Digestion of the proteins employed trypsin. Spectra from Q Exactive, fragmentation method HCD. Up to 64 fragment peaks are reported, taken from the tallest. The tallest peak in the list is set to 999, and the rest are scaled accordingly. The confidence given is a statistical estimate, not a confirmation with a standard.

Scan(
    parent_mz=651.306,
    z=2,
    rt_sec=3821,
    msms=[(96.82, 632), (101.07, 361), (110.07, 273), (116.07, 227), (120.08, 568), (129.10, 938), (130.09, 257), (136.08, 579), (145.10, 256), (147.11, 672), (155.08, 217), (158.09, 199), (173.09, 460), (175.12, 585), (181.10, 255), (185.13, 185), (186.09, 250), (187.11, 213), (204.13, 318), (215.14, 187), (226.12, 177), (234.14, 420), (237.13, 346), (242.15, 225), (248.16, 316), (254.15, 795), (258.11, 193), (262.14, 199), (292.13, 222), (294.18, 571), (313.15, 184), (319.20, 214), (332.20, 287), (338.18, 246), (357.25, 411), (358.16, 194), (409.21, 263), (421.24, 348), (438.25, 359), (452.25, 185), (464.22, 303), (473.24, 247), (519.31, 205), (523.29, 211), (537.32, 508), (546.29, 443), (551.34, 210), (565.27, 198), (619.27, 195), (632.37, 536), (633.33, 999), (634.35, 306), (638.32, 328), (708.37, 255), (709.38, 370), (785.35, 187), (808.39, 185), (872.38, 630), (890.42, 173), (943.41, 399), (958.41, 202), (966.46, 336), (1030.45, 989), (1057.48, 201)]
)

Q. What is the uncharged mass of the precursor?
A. Evaluating 2 × (m/z − 1.00728) gives 1300.597 Da.

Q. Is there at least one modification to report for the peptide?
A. Modified: yes (oxidation on M7 and deamidation on N8).

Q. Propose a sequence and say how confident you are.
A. ATVSASM(+15.99)N(+0.98)AAFSK
ID confidence: 99%
Other contenders: none

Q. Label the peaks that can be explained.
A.
120.08,Imm-F
129.10,y1-H2O
130.09,y1-NH3
145.10,a2
147.11,y1
155.08,b2-H2O
173.09,b2
234.14,y2
254.15,b3-H2O
258.11,int. N(+0.98)AA
452.25,y4
523.29,y5
565.27,y11^2+
638.32,y6
785.35,y7
872.38,y8
943.41,y9
966.46,y10-CH4SO
1030.45,y10

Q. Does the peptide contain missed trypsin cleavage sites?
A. None present.

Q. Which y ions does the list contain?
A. y1, y2, y4, y5, y6, y7, y8, y9, y10 and y11.

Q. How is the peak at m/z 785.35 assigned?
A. m/z 785.35 is identified as y7, representing the last 7 residues (MNAAFSK), charge 1+.